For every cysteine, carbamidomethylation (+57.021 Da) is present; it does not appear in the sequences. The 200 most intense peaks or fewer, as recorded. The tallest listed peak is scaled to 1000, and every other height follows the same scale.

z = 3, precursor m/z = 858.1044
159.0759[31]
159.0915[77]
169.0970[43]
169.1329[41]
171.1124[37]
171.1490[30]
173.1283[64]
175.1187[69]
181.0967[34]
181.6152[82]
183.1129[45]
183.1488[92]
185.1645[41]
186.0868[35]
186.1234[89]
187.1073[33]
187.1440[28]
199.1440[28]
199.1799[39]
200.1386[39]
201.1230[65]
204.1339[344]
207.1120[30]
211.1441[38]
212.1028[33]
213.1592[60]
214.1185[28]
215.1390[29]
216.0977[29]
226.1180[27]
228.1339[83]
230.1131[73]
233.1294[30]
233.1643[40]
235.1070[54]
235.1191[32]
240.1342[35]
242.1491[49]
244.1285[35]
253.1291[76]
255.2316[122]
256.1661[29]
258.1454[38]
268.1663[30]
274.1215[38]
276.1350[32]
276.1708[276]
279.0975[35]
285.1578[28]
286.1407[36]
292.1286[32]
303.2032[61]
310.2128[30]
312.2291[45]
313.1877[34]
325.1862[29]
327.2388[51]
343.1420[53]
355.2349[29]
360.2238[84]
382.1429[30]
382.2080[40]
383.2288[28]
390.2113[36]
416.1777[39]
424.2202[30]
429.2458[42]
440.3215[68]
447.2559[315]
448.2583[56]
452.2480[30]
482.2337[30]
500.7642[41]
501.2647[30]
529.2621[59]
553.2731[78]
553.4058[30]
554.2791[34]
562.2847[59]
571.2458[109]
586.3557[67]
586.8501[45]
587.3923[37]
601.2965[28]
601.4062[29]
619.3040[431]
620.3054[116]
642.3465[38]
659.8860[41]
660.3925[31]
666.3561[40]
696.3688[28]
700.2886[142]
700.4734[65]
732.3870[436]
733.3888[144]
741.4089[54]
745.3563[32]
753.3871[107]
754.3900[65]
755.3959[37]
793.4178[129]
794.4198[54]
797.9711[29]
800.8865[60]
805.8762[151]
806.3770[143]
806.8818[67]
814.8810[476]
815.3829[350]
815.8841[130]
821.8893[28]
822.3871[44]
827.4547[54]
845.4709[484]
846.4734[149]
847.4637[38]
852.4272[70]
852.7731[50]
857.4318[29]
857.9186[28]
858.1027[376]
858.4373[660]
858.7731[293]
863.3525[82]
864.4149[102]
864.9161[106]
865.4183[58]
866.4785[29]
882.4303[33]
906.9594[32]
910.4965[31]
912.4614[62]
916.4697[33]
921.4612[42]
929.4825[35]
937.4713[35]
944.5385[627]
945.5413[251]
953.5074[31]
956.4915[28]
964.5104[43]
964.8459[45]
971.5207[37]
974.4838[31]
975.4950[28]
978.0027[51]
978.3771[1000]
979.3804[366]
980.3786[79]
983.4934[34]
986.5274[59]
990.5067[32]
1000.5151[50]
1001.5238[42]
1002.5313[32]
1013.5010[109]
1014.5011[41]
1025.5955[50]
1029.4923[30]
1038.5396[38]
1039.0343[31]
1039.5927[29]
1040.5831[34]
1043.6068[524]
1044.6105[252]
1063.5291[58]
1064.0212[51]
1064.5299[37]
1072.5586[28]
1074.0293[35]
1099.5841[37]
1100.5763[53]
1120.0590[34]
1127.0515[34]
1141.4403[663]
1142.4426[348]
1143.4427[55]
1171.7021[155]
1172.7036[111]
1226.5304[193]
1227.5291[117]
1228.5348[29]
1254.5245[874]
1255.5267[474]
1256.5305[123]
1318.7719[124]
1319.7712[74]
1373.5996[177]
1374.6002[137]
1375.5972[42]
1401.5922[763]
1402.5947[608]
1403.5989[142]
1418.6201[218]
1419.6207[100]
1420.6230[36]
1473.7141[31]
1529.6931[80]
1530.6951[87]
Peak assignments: 204.13 (y2), 303.20 (y3), 360.22 (y4), 447.26 (y5), 562.28 (y6), 619.30 (y7), 732.39 (y8), 845.47 (y9), 944.54 (y10), 1043.61 (y11), 1171.70 (y12), 586.36 (y12^2), 1318.77 (y13), 659.89 (y13^2), 571.25 (b5), 700.29 (b6), 863.35 (b7), 978.38 (b8), 1141.44 (b9), 1254.52 (b10), 1401.59 (b11), 1529.69 (b12), 814.88 (b13^2), 864.41 (b14^2), 1063.53 (b18^2), 186.12 (y2-H2O), 187.11 (y2-NH3), 429.25 (y5-H2O), 601.30 (y7-H2O), 827.45 (y9-H2O), 1025.60 (y11-H2O), 805.88 (b13-H2O^2), 1226.53 (a10), 1373.60 (a11), 852.43 (prec-NH3^3), 858.10 (prec^3), 171.11 (internal IG), 171.15 (internal VV-CO), 185.16 (internal VL-CO), 199.14 (internal VV), 213.16 (internal VL), 214.12 (internal GVG), 226.12 (internal SGV-H2O), 244.13 (internal SGV), 276.17 (internal FK), 279.10 (internal YD), 286.14 (internal IGD), 312.23 (internal VVL), 327.24 (internal KVV), 424.22 (internal YLF), 440.32 (internal KVVL), 448.26 (y5 M+1), 620.31 (y7 M+1), 660.39 (y13^2 M+1), 733.39 (y8 M+1), 806.38 (b13-H2O^2 M+1), 806.88 (b13-H2O^2 M+2), 815.38 (b13^2 M+1), 815.88 (b13^2 M+2), 846.47 (y9 M+1), 858.44 (prec^3 M+1), 858.77 (prec^3 M+2), 864.92 (b14^2 M+1), 865.42 (b14^2 M+2), 945.54 (y10 M+1), 979.38 (b8 M+1), 980.38 (b8 M+2), 1044.61 (y11 M+1), 1064.02 (b18^2 M+1), 1064.53 (b18^2 M+2), 1142.44 (b9 M+1), 1143.44 (b9 M+2), 1172.70 (y12 M+1), 1227.53 (a10 M+1), 1228.53 (a10 M+2), 1255.53 (b10 M+1), 1256.53 (b10 M+2), 1319.77 (y13 M+1), 1374.60 (a11 M+1), 1375.60 (a11 M+2), 1402.59 (b11 M+1), 1403.60 (b11 M+2), 1530.70 (b12 M+1)
Best hit: (ac)-GAREDEYDYLFKVVLIGDSGVGK (confidence 99%)
Modifications: acetylation on the N-terminus; Molecular formula: C116H178N28O38; Calculated mass: 2571.2857 Da; Precursor error: +2.2 ppm; Share of listed intensity explained: 75%; Neutral mass: 2571.291 Da

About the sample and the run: Sample: Drosophila melanogaster. TurboID proximity labeling in Drosophila ovaries was used to map the proximal proteome of the piRNA biogenesis endoribonuclease Zucchini (Zuc). Biotinylated peptides from ovaries expressing Zuc-TurboID were compared with a control TurboID construct, here a nuclear export signal (NES) TurboID. Sample details: material: ovary; genotype: transgenic Zucchini-TurboID; treatment: bait: Zucchini-TurboID; extract: streptavidin-enriched biotinylated peptides. Enzyme: trypsin. Data were collected with HCD fragmentation on Orbitrap Eclipse.